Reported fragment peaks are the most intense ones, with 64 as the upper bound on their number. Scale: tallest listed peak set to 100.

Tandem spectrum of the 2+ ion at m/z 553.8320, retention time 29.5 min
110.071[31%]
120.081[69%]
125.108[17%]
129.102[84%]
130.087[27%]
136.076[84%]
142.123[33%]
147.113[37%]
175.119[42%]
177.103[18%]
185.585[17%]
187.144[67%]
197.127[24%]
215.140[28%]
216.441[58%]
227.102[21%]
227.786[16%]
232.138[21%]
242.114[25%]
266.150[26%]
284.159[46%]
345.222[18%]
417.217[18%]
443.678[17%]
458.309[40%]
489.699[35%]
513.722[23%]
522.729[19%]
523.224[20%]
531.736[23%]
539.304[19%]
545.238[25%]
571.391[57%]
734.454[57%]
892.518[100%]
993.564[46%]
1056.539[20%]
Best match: LTSAYLLIGR - very high
Mods: none | Molecular formula: C51H87N13O14 | Calculated mass: 1105.6495 Da | Precursor mass error: -0.1 ppm | Intensity explained: 47% | Bonds covered: 8 of 9 | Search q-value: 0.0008 | Measured neutral mass: 1105.649 Da | Stretches of unproven order: S3-A4
Assignments: y8 at 892.518, immonium Y at 136.076, a2 at 187.144, y6 at 734.454, y5 at 571.391, y9 at 993.564, b3-H2O at 284.159, y1 at 175.119, y4 at 458.309, b2 at 215.140, b2-H2O at 197.127, y2 at 232.138, y3 at 345.222

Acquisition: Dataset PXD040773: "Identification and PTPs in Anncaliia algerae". Sample: Anncaliia algerae. The sample: material: purified polar tubes from germinated spores; extract: total extract: 2.5% SDS with 100 mM DTT. Proteolysis was carried out with trypsin. Fragment spectra were generated by HCD and measured on Q Exactive HF.